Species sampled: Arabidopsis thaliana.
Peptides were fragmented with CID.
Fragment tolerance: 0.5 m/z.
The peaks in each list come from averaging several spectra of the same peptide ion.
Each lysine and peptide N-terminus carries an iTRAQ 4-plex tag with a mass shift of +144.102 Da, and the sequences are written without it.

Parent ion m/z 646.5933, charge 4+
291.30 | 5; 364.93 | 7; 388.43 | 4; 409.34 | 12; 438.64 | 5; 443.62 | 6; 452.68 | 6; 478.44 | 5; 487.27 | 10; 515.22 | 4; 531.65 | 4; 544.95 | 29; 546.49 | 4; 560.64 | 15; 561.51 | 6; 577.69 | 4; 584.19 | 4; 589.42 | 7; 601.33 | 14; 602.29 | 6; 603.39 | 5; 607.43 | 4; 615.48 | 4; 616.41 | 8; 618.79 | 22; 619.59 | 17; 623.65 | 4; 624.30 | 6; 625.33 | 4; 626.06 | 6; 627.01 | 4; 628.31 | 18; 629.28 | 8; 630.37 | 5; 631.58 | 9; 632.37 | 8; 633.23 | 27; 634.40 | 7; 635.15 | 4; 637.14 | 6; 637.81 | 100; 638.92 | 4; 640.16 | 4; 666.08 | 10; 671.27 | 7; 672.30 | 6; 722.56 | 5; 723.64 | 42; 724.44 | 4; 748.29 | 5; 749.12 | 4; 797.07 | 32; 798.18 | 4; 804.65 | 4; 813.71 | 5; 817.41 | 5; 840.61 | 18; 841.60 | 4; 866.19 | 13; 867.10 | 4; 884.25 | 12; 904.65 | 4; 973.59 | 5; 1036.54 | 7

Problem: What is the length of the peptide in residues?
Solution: A total of 21 residues.

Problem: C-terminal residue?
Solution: Lysine (K)

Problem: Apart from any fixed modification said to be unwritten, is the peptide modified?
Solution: None to report.

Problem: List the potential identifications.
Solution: AEVASSGASSFDELPDALKEK (confidence 99%)

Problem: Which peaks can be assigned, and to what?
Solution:
ion	m/z
y1	291.30
b8²⁺	409.34
b10-H2O²⁺ or a4	487.27
b4	515.22
y7²⁺	544.95
y12³⁺ or b11-H2O²⁺	560.64
y8²⁺	601.33
b12-H2O²⁺ or b12-NH3²⁺	618.79
y9²⁺	666.08
y10²⁺	723.64
y11²⁺ or b15²⁺	797.07
b8	817.41
y12²⁺	840.61
y13²⁺	884.25